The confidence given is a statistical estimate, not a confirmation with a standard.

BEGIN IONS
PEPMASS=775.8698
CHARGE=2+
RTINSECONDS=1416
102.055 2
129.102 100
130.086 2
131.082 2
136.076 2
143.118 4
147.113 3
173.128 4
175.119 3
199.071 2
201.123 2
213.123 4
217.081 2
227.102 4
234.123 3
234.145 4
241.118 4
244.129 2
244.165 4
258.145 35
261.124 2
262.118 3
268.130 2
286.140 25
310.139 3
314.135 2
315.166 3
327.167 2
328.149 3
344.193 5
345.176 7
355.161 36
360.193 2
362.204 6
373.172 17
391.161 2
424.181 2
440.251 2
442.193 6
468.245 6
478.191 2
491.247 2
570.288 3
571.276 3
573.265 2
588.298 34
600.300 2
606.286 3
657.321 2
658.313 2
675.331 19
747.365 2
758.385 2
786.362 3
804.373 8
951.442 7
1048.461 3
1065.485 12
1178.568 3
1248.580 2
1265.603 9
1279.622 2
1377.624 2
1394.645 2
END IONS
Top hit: [Carbamidomethyl]-VESINFESPEQSK [good]
Formula: C66H103N17O26
Precursor mass error: -0.6 ppm
Share of listed intensity explained: 89%
Cleavages seen: 12 of 12
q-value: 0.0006
Order taken from the database: none
Ions assigned:
* 102.055 = E immonium
* 129.102 = a1
* 130.086 = y1-NH3
* 147.113 = y1
* 173.128 = internal SI-CO
* 199.071 = internal ES-H2O
* 201.123 = internal SI
* 217.081 = internal ES
* 227.102 = internal PE
* 234.123 = internal NF-CO
* 234.145 = y2
* 258.145 = a2
* 262.118 = internal NF
* 268.130 = b2-H2O
* 286.140 = b2
* 314.135 = internal ESP
* 315.166 = internal SIN
* 344.193 = y3-H2O
* 345.176 = a3
* 355.161 = b3-H2O
* 362.204 = y3
* 373.172 = b3
* 391.161 = internal NFE
* 442.193 = internal SPEQ
* 468.245 = b4-H2O
* 478.191 = internal NFES
* 491.247 = y4
* 570.288 = y5-H2O
* 571.276 = y5-NH3
* 588.298 = y5
* 600.300 = b5
* 657.321 = y6-H2O
* 675.331 = y6
* 747.365 = b6
* 786.362 = y7-H2O
* 804.373 = y7
* 951.442 = y8
* 1048.461 = y9-NH3
* 1065.485 = y9
* 1178.568 = y10
* 1248.580 = y11-NH3
* 1265.603 = y11
* 1377.624 = y12-NH3
* 1394.645 = y12

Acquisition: Sample: Methylomonas sp. Recorded for this sample: strain: DH-1; material: cells; medium: nitrate mineral salts medium with 20% methane. Proteins were cut into peptides with trypsin. The mass spectrometer used was Q Exactive Plus, with HCD as the fragmentation method.